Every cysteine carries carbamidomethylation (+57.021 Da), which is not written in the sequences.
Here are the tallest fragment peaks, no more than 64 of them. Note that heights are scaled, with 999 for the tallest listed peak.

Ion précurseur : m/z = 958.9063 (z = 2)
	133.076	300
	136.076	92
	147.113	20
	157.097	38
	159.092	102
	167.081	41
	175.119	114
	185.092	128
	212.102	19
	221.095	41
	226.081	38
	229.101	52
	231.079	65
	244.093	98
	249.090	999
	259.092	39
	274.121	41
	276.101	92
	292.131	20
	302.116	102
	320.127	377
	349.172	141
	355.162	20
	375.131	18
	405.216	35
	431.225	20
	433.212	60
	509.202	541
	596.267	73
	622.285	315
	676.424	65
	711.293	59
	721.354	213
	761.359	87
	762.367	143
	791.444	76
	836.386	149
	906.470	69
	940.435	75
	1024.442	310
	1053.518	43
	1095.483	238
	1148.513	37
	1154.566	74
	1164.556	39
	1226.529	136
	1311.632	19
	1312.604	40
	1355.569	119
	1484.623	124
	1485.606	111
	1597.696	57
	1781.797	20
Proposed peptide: M[+15.9949]TAIEEMAGMDVLCSDK (very strong, 99%)
Calculated mass: 1915.8036 Da | Precursor mass error: -2.9 ppm | Intensity explained: 68% | Bond coverage: 13 of 16 | Measured neutral mass: 1915.798 Da | Residues whose order the peaks leave open: M1-T2, G9-M10, S15-D16
Peak assignments: 147.113 (y(1)+), 349.172 (y(3)+), 509.202 (y(4)+), 622.285 (y(5)+), 721.354 (y(6)+), 836.386 (y(7)+), 1024.442 (y(9)+), 1095.483 (y(10)+), 1226.529 (y(11)+), 1355.569 (y(12)+), 1484.623 (y(13)+), 1597.696 (y(14)+), 249.090 (b(2)+), 320.127 (b(3)+), 433.212 (b(4)+), 185.092 (b(2)-CH4SO+), 231.079 (b(2)-H2O+), 302.116 (b(3)-H2O+), 221.095 (a(2)+), 292.131 (a(3)+), 405.216 (a(4)+), 259.092 (int(EE)), 274.121 (int(LC)), 375.131 (int(AGMD))

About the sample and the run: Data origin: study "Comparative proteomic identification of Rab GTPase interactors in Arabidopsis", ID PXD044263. Species: Arabidopsis thaliana. Recorded for this sample: strain: Col-0; material: roots; treatment: naphthyl acetic acid; dose: 5 µM; time: 3 days after treatment (17 days growth); medium: 0.3x Murashige and Skoog, 1% sucrose, liquid; extract: anti-GFP co-immunoprecipitation of crosslinked microsomes. Digestion of the proteins employed trypsin. MS instrument: Q Exactive.